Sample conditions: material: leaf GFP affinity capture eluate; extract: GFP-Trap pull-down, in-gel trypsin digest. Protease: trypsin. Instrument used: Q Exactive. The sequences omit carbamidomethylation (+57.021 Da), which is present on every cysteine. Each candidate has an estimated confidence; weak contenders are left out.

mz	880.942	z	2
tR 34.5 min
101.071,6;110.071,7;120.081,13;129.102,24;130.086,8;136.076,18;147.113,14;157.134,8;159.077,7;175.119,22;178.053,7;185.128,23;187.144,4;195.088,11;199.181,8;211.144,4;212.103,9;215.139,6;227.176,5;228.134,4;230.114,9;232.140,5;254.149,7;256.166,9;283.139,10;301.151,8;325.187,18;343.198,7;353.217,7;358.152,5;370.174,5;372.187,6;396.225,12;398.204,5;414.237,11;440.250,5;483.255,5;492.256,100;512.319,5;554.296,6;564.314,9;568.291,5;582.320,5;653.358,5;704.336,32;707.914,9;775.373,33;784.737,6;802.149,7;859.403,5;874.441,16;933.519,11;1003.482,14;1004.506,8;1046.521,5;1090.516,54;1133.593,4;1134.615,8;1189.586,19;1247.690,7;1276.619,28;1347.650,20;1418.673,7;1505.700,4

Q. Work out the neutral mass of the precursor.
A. Evaluating 2 × (m/z − 1.00728) gives 1759.869 Da.

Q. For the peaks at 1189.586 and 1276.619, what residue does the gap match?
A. Between the peaks lies a gap of 87.033, matching serine (S), for which the residue mass is 87.032.

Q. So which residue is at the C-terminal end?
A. R (arginine).

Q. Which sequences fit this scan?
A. {"LAASAASVSEVAPDPYGR": "99%"}

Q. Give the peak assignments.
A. 175.119 y1 +R | 232.140 y2 +G | 492.256 y4 +PY | 704.336 y6 +PD | 775.373 y7 +A | 874.441 y8 +V | 1003.482 y9 +E | 1090.516 y10 +S | 1189.586 y11 +V | 1276.619 y12 +S | 1347.650 y13 +A | 185.128 b2 +LA | 256.166 b3 +A | 343.198 b4 +S | 414.237 b5 +A | 325.187 b4-H2O | 396.225 b5-H2O | 554.296 b7-H2O | 653.358 b8-H2O | 157.134 a2 | 159.077 internal-AS | 212.103 internal-AAS-H2O | 230.114 internal-AAS | 301.151 internal-AASA | 136.076 Y immonium